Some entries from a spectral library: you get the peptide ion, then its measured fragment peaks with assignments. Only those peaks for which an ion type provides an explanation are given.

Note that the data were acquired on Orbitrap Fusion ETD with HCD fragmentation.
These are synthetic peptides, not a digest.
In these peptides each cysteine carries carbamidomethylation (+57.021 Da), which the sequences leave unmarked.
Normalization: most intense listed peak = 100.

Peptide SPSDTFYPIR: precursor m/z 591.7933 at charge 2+
m/z 120.081, intensità 49 immonium F
m/z 136.075, intensità 20 immonium Y
m/z 157.097, intensità 66 a2
m/z 175.119, intensità 25 y1
m/z 183.148, intensità 34 PI-CO internal
m/z 185.092, intensità 57 b2
m/z 199.071, intensità 9 DT-H2O internal
m/z 211.144, intensità 28 PI internal
m/z 217.081, intensità 69 DT internal
m/z 272.124, intensità 12 b3
m/z 300.118, intensità 12 PSD internal
m/z 385.256, intensità 49 y3
m/z 387.150, intensità 10 b4
m/z 490.743, intensità 8 y8-H2O 2+
m/z 548.313, intensità 59 y4
m/z 695.388, intensità 64 y5
m/z 911.463, intensità 46 y7
m/z 980.485, intensità 11 y8-H2O
m/z 998.493, intensità 100 y8
Confidence in the match: firm, 99%

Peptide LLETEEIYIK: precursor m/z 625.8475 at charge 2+
m/z 102.055, intensità 2 immonium E
m/z 129.102, intensità 3 y1-H2O
m/z 130.086, intensità 3 y1-NH3
m/z 136.075, intensità 2 immonium Y
m/z 147.113, intensità 9 y1
m/z 199.180, intensità 100 a2
m/z 213.086, intensità 3 ET-H2O internal
m/z 215.139, intensità 5 LE-CO internal
m/z 227.175, intensità 44 b2
m/z 231.098, intensità 2 ET internal
m/z 243.133, intensità 7 LE internal
m/z 249.158, intensità 2 IY-CO internal
m/z 259.093, intensità 3 EE internal
m/z 260.197, intensità 8 y2
m/z 277.155, intensità 2 IY internal
m/z 326.172, intensità 1 LET-H2O internal
m/z 342.129, intensità 3 ETE-H2O internal
m/z 344.180, intensità 2 LET internal
m/z 356.218, intensità 5 b3
m/z 360.140, intensità 5 ETE internal
m/z 372.177, intensità 3 EEI internal
m/z 406.197, intensità 2 EIY internal
m/z 423.259, intensità 22 y3
m/z 457.266, intensità 1 b4
m/z 473.223, intensità 5 LETE internal
m/z 489.178, intensità 6 ETEE internal
m/z 535.236, intensità 2 EEIY internal
m/z 536.343, intensità 11 y4
m/z 560.299, intensità 6 y9-H2O 2+
m/z 665.386, intensità 11 y5
m/z 715.346, intensità 2 b6
m/z 776.414, intensità 2 y6-H2O
m/z 794.428, intensità 12 y6
m/z 877.464, intensità 2 y7-H2O
m/z 895.480, intensità 43 y7
m/z 1006.506, intensità 20 y8-H2O
m/z 1024.518, intensità 89 y8
m/z 1119.586, intensità 2 y9-H2O
m/z 1137.601, intensità 17 y9
Confidence in the match: firm, 99%

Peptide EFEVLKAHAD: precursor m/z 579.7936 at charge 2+
m/z 102.055, intensità 15 a1
m/z 110.071, intensità 8 immonium H
m/z 120.081, intensità 12 immonium F
m/z 205.081, intensità 12 y2
m/z 209.103, intensità 10 AH internal
m/z 229.118, intensità 5 EV internal
m/z 249.123, intensità 78 a2
m/z 259.108, intensità 31 b2-H2O
m/z 277.118, intensità 30 b2
m/z 342.140, intensità 21 y3
m/z 377.217, intensità 10 y7 2+
m/z 388.150, intensità 41 b3-H2O
m/z 406.160, intensità 27 b3
m/z 408.236, intensità 5 KAHA internal
m/z 413.178, intensità 17 y4
m/z 432.732, intensità 13 y8-H2O 2+
m/z 441.737, intensità 16 y8 2+
m/z 450.283, intensità 6 LKAH internal
m/z 468.750, intensità 21 b8-H2O 2+
m/z 469.259, intensità 6 b8-H2O 2+ iso1
m/z 477.754, intensità 6 b8 2+
m/z 487.216, intensità 18 b4-H2O
m/z 504.268, intensità 7 b9-H2O 2+
m/z 513.273, intensità 9 b9 2+
m/z 515.271, intensità 21 y9 2+
m/z 541.271, intensità 56 y5
m/z 570.788, intensità 100 prec-H2O 2+
m/z 600.301, intensità 5 b5-H2O
m/z 654.357, intensità 86 y6
m/z 753.425, intensità 50 y7
m/z 799.438, intensità 7 b7-H2O
m/z 864.455, intensità 10 y8-H2O
m/z 882.468, intensità 51 y8
m/z 936.489, intensità 6 b8-H2O
Confidence in the match: firm, 99%

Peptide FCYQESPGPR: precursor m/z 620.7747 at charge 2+
m/z 120.081, intensità 27 immonium F
m/z 133.043, intensità 1 immonium C(cam)
m/z 136.076, intensità 11 immonium Y
m/z 175.119, intensità 1 y1
m/z 272.172, intensità 1 y2
m/z 280.111, intensità 10 a2
m/z 292.130, intensità 3 YQ internal
m/z 296.106, intensità 7 CY-CO internal
m/z 308.106, intensità 38 b2
m/z 324.101, intensità 3 CY internal
m/z 329.193, intensità 3 y3
m/z 409.219, intensità 4 y4-NH3
m/z 421.173, intensità 2 YQE internal
m/z 426.245, intensità 21 y4
m/z 452.158, intensità 3 CYQ internal
m/z 467.225, intensità 1 y8 2+
m/z 471.170, intensità 4 b3
m/z 513.277, intensità 27 y5
m/z 538.236, intensità 3 y9-H2O 2+
m/z 538.729, intensità 3 y9-NH3 2+
m/z 547.241, intensità 8 y9 2+
m/z 581.205, intensità 1 CYQE internal
m/z 599.227, intensità 1 b4
m/z 624.310, intensità 3 y6-H2O
m/z 642.321, intensità 32 y6
m/z 752.368, intensità 2 y7-H2O
m/z 753.353, intensità 6 y7-NH3
m/z 770.379, intensità 39 y7
m/z 915.437, intensità 2 y8-H2O
m/z 916.419, intensità 4 y8-NH3
m/z 933.442, intensità 100 y8
m/z 1093.478, intensità 9 y9
Confidence in the match: firm, 99%

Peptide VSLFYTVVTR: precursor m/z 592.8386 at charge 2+
m/z 120.081, intensità 13 immonium F
m/z 136.076, intensità 4 immonium Y
m/z 159.113, intensità 13 a2
m/z 169.097, intensità 4 b2-H2O
m/z 173.128, intensità 7 SL-CO internal
m/z 175.119, intensità 6 y1
m/z 187.107, intensità 20 b2
m/z 201.123, intensità 9 SL internal
m/z 233.164, intensità 18 LF-CO internal
m/z 259.140, intensità 2 y2-NH3
m/z 261.159, intensità 10 LF internal
m/z 265.119, intensità 1 YT internal
m/z 276.167, intensità 6 y2
m/z 282.181, intensità 45 b3-H2O
m/z 283.144, intensità 5 FY-CO internal
m/z 300.191, intensità 11 b3
m/z 311.139, intensità 4 FY internal
m/z 330.180, intensità 2 SLF-H2O internal
m/z 348.192, intensità 7 SLF internal
m/z 358.211, intensità 2 y3-NH3
m/z 375.235, intensità 12 y3
m/z 394.175, intensità 1 FYT-H2O internal
m/z 412.187, intensità 1 FYT internal
m/z 419.266, intensità 7 a4
m/z 424.221, intensità 1 LFY internal
m/z 434.239, intensità 3 y7-H2O 2+
m/z 443.246, intensità 1 y7 2+
m/z 447.262, intensità 3 b4
m/z 463.256, intensità 1 YTVV internal
m/z 474.303, intensità 15 y4
m/z 511.256, intensità 3 SLFY internal
m/z 575.350, intensità 53 y5
m/z 610.323, intensità 1 b5
m/z 693.356, intensità 1 b6-H2O
m/z 720.402, intensità 4 y6-H2O
m/z 738.413, intensità 100 y6
m/z 867.472, intensità 3 y7-H2O
m/z 868.474, intensità 3 y7-H2O iso1
m/z 885.482, intensità 77 y7
m/z 998.565, intensità 23 y8
m/z 1067.589, intensità 2 y9-H2O
m/z 1085.597, intensità 21 y9
Confidence in the match: firm, 99%